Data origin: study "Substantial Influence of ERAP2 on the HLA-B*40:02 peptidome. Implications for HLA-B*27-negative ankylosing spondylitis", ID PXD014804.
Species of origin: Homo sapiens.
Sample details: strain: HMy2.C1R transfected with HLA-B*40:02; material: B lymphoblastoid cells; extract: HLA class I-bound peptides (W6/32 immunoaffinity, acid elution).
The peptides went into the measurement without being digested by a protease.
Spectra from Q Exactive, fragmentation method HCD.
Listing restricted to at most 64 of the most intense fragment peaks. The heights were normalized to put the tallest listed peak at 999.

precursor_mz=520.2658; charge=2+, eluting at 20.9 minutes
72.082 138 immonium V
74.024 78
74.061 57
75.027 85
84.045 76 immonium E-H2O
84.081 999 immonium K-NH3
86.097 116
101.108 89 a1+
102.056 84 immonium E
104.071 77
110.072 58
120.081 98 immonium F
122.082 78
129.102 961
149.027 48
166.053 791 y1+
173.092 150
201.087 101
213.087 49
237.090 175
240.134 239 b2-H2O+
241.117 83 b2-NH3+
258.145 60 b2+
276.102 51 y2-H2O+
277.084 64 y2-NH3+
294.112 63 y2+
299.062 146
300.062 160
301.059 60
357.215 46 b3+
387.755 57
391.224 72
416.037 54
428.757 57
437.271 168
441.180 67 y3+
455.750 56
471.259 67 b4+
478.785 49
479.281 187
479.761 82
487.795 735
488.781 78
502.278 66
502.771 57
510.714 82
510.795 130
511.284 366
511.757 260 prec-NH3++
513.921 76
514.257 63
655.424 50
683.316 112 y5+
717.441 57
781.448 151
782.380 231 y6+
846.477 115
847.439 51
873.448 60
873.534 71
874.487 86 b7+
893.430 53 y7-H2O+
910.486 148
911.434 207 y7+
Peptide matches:
* KEVNKFQM(ox) - very strong
Mods: oxidation on M8 | Calculated mass: 1038.5168 Da | Precursor error: +0.2 ppm | Cleavages seen: 7 of 7 | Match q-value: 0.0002 | Protein: Signal recognition particle 14 kDa protein (SRP14, P37108)